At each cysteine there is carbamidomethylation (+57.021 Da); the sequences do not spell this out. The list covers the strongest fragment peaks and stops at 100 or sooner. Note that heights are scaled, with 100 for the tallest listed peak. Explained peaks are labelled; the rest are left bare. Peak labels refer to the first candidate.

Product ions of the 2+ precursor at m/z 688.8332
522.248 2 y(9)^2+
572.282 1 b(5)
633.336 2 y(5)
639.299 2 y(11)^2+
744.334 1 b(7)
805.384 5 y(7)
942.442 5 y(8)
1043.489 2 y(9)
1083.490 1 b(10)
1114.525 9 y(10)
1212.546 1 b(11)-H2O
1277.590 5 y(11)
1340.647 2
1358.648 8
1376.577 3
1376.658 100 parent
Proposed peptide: VYATHGDHTTFK
Est. probability: 99%
Also possible: n/a
Modified residues: none
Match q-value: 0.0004
Precursor neutral mass: 1375.652 Da
Stretches of unproven order: G6-D7, H8-T10, F11-K12

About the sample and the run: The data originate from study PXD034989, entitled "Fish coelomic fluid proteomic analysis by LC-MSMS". Conditions of this sample: organism: Oncorhynchus mykiss. Digestion protease: trypsin. Data acquired on timsTOF Pro.